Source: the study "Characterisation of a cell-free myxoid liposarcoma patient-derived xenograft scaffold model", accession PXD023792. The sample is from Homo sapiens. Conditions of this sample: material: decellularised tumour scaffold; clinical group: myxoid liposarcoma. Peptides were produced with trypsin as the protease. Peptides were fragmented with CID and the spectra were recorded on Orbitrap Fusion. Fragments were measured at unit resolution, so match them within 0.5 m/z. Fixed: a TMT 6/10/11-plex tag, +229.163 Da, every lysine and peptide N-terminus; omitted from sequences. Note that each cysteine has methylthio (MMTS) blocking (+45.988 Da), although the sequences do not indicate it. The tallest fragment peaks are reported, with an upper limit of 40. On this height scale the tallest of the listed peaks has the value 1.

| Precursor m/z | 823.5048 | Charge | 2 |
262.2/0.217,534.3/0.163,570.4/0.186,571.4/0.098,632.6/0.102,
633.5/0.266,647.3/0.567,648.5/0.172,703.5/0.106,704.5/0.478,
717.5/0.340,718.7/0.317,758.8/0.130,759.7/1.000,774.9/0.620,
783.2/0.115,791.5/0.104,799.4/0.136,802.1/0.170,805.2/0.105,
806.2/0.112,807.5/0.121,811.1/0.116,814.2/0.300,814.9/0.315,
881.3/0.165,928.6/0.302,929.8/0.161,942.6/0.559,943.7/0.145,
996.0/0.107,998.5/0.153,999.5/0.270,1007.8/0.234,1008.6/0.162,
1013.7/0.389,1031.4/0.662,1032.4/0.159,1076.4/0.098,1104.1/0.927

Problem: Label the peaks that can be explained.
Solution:
534.3: y3
633.5: y4
704.5: y5
791.5: y6
814.9: precursor-H2O²⁺
942.6: b6
943.7: b6 iso1
1013.7: b7

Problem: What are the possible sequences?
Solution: IRDQLSAVASK
Probability correct: 98%